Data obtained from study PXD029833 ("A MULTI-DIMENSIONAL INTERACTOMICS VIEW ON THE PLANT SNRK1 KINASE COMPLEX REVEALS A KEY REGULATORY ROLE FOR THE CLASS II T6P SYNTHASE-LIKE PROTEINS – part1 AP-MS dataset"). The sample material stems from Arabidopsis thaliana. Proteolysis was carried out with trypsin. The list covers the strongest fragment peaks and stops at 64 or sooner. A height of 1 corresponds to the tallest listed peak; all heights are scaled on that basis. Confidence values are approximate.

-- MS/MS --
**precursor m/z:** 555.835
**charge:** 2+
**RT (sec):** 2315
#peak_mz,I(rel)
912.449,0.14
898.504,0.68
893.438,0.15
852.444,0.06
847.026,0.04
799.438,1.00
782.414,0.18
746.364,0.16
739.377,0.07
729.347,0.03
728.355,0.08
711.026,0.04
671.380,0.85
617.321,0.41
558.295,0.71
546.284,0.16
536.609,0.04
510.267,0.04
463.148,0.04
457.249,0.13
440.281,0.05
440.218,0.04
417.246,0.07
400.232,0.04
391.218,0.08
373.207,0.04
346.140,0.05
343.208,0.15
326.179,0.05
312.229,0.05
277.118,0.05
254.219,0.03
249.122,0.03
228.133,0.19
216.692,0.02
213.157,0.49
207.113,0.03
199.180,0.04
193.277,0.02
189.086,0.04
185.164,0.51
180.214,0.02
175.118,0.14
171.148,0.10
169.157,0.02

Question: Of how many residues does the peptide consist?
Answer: Residue count: 10.

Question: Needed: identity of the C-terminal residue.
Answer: Arginine, R.

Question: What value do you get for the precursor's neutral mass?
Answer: Neutral mass: 1109.655 Da; formula: (m/z − 1.00728) × 2.

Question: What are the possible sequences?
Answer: VLVQITNPAR (confident, 99%)

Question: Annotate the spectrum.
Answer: {"175.12": "y1 +R", "343.21": "y3 +PA", "457.25": "y4 +N", "558.30": "y5 +T", "671.38": "y6 +I", "799.44": "y7 +Q", "898.50": "y8 +V", "213.16": "b2 +VL", "312.23": "b3 +V", "440.28": "b4 +Q", "326.18": "y3-NH3", "440.22": "y4-NH3", "782.41": "y7-NH3", "391.22": "y7-H2O++", "185.16": "a2", "228.13": "int. VQ"}

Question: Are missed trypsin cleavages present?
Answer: No site was missed.

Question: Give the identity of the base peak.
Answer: The signal at m/z 799.438 corresponds to y7, namely the last 7 residues (QITNPAR), charge 1+.

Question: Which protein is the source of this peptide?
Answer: Probable alpha,alpha-trehalose-phosphate synthase [UDP-forming] 11 (TPS11, Q9ZV48), residues 362 to 371; it is shared, with other genes numbering 3.